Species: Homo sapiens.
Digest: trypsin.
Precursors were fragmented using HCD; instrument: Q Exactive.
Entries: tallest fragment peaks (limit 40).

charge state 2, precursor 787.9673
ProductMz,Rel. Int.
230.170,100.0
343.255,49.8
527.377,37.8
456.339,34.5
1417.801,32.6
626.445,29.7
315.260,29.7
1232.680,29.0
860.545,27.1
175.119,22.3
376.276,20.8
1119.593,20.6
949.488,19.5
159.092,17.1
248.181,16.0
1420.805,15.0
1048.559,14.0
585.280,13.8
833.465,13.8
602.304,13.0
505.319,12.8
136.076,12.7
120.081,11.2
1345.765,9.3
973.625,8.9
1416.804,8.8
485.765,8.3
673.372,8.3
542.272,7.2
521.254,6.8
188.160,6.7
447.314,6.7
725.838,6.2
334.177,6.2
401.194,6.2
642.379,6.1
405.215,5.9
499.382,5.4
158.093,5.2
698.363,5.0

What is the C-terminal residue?
R = arginine.

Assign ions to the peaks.
136.076  immonium Y
158.093  y1-17
159.092  immonium W
175.119  y1
230.170  tag ion
315.260  a1
334.177  internal AVY
343.255  b1
401.194  y3-17
405.215  internal AVYA
456.339  b2
499.382  a3
527.377  b3
585.280  y5-17
602.304  y5
626.445  b4
698.363  y6-17
860.545  b6
949.488  y8
973.625  b7
1048.559  y9
1119.593  y10
1232.680  y11

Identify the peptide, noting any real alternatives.
(tmt)-LLAVYALPSWGR
Confidence: very high, 99%

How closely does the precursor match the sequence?
Expected m/z 787.9664; deviation +1.1 ppm.

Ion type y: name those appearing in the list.
y1, y5, y8, y9, y10 and y11.